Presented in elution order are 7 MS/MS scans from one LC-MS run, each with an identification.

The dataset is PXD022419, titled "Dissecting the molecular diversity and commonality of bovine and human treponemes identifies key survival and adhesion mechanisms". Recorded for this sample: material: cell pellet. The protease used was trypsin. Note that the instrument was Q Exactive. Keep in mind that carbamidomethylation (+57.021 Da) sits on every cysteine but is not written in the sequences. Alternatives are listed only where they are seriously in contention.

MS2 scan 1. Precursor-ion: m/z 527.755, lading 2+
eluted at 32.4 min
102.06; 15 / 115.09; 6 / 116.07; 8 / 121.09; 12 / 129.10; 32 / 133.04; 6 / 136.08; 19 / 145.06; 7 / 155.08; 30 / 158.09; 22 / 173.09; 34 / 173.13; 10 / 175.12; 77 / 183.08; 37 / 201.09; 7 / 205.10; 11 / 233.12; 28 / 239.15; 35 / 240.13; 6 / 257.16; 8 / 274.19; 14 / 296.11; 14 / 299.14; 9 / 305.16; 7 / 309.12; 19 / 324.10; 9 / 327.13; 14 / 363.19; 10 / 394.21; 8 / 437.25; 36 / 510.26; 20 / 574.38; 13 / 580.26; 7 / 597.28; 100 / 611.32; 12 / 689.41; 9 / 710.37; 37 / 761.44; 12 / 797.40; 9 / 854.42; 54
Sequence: EAGSLCYVR, probability 99%
Elemental formula: C44H71N13O15S | Share of listed intensity explained: 64% | Bond coverage: 7 of 8
Ion assignments:
102.06	a1
133.04	imm. C(cam)
136.08	imm. Y
145.06	int. GS
158.09	y1-NH3
173.09	a2
175.12	y1
183.08	b2-H2O
201.09	b2
257.16	y2-NH3
274.19	y2
296.11	int. CY-CO
324.10	int. CY
327.13	b4-H2O
437.25	y3
580.26	y4-NH3
597.28	y4
710.37	y5
797.40	y6
854.42	y7

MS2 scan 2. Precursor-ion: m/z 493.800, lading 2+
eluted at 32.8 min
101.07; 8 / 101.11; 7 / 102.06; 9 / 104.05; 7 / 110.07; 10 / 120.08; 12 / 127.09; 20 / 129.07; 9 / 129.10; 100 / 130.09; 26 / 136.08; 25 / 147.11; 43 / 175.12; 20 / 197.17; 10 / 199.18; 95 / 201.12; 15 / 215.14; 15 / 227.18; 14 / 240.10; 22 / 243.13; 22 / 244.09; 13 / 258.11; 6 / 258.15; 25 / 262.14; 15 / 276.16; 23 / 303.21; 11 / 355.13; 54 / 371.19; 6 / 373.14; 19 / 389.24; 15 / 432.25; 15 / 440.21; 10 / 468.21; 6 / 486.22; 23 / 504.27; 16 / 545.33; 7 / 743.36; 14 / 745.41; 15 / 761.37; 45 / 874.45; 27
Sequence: KLEALGLDK, probability 90%
Elemental formula: C44H79N11O14 | Share of listed intensity explained: 28% | Bond coverage: 5 of 8
Ion assignments:
101.11	a1
102.06	imm. E
129.10	y1-H2O
130.09	y1-NH3
147.11	y1
262.14	y2
432.25	y4
545.33	y5
745.41	y7
Apparently also in the isolation window: LLEQDIEK, charge 2, m/z 494.27; its peaks: b2 227.18, y2 276.16, y3 389.24, y4 504.27, y6 761.37, y7 874.45

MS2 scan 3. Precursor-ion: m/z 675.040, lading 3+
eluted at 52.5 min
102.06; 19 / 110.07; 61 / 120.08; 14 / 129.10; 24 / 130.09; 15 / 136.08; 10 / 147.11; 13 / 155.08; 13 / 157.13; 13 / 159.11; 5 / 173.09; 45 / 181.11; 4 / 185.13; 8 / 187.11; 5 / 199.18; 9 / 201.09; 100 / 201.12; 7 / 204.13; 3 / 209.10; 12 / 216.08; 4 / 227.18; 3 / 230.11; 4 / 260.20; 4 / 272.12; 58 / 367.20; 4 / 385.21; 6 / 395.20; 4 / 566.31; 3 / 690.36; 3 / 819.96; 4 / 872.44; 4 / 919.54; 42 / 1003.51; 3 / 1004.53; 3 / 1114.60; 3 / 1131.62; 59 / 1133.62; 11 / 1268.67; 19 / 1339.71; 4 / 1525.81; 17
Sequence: AEALISVAHPDFRDQLIK, probability 99%
Elemental formula: C91H147N25O27 | Share of listed intensity explained: 90% | Bond coverage: 10 of 17
Ion assignments:
102.06	imm. E
110.07	imm. H
120.08	imm. F
129.10	y1-H2O
130.09	y1-NH3
147.11	y1
157.13	int. AL-CO
159.11	int. SV-CO
173.09	a2
181.11	int. AH-CO
185.13	int. AL
187.11	int. SV
199.18	int. LI-CO
201.09	b2
201.12	int. IS
209.10	int. AH
227.18	int. LI
260.20	y2
272.12	b3
385.21	b4
395.20	int. SVAH
566.31	y9(2+)
819.96	y14(2+)
919.54	y7
1114.60	y9-NH3
1131.62	y9
1268.67	y10
1339.71	y11
1525.81	y13

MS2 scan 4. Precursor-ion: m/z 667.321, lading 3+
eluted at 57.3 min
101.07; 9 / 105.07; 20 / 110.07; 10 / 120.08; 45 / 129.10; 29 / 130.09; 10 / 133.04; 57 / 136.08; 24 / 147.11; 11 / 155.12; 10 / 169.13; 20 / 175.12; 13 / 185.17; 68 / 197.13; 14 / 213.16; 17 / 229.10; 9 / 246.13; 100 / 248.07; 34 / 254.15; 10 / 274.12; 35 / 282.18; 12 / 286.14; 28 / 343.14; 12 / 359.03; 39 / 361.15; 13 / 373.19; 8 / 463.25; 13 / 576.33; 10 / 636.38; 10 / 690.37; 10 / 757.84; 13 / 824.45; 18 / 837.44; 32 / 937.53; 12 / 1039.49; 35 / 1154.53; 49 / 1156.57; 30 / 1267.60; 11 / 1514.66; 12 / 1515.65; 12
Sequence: VLCISCIDSDFNLCRK, probability 99%
Elemental formula: C83H138N24O27S3 | Share of listed intensity explained: 49% | Bond coverage: 11 of 15
Ion assignments:
120.08	imm. F
129.10	y1-H2O
130.09	y1-NH3
133.04	imm. C(cam)
147.11	y1
185.17	a2
213.16	b2
343.14	int. CIS-H2O
361.15	int. CIS
373.19	b3
463.25	y3
576.33	y4
690.37	y5
757.84	y12(2+)
837.44	y6
1039.49	y8
1154.53	y9
1267.60	y10
1514.66	y12

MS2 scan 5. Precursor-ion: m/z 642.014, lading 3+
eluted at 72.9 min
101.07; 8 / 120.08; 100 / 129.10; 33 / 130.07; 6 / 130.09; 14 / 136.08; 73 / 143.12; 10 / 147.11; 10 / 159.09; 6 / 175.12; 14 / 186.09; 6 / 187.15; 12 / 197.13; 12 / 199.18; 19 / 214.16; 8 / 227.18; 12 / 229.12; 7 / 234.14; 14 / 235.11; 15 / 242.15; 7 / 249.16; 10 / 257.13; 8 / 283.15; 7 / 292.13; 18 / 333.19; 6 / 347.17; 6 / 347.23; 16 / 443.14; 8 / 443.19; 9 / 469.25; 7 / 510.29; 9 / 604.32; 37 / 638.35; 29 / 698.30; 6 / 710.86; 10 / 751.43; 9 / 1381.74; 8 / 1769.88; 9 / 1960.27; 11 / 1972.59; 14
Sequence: QISGAGGQLDFVLGAYLSK, probability 90%
Elemental formula: C87H138N22O27 | Share of listed intensity explained: 60% | Bond coverage: 7 of 18
Ion assignments:
101.07	a1
120.08	imm. F
129.10	y1-H2O
130.09	y1-NH3
136.08	imm. Y
147.11	y1
186.09	int. GQ
214.16	a2
229.12	int. LD
234.14	y2
235.11	int. AY
242.15	b2
292.13	int. GAY
347.23	y3
510.29	y4
638.35	y6
751.43	y7

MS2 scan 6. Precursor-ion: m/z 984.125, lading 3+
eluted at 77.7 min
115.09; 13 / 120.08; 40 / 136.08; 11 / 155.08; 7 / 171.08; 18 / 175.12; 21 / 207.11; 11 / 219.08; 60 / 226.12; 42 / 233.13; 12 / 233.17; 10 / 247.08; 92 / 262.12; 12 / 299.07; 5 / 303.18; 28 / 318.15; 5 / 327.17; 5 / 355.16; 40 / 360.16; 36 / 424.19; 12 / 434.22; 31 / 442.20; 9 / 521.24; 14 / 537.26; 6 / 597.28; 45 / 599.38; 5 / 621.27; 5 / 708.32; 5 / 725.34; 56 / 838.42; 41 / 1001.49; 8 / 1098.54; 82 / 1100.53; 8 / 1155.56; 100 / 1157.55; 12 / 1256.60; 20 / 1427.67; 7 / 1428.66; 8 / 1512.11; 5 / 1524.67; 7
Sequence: DMLFNPQESLSFNGNTGPYLQYMGAR, probability 99%
Elemental formula: C130H192N34O41S2 | Share of listed intensity explained: 84% | Bond coverage: 14 of 25
Ion assignments:
120.08	imm. F
136.08	imm. Y
155.08	int. GP
175.12	y1
219.08	a2
226.12	int. PQ
247.08	b2
262.12	int. FN
303.18	y3
318.15	int. GPY
355.16	int. PQE
360.16	b3
434.22	y4
442.20	int. PQES
597.28	y5
621.27	b5
708.32	y6-NH3
725.34	y6
838.42	y7
1001.49	y8
1098.54	y9
1155.56	y10
1256.60	y11
1427.67	y13

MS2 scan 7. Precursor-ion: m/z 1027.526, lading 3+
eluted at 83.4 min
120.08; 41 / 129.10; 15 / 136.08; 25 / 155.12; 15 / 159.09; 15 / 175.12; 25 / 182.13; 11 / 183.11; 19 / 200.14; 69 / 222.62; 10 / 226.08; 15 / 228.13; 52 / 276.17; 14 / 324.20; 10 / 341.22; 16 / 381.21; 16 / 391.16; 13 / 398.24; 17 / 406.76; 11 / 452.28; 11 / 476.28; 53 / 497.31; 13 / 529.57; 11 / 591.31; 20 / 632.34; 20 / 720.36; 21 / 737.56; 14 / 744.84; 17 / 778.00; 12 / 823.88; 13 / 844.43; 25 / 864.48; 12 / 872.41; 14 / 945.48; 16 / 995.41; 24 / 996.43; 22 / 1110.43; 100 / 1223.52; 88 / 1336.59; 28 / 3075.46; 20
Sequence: QVLGVLFGKDALLENFILDCDEDTVTR, probability 99%
Elemental formula: C136H218N34O45S | Share of listed intensity explained: 66% | Bond coverage: 13 of 26
Ion assignments:
120.08	imm. F
175.12	y1
200.14	a2
228.13	b2
276.17	y2
324.20	b3-NH3
341.22	b3
381.21	b4-NH3
391.16	int. ENF
398.24	b4
476.28	y4
497.31	b5
591.31	y5
720.36	y6
864.48	b16-NH3(2+)
995.41	y8
1110.43	y9
1223.52	y10
1336.59	y11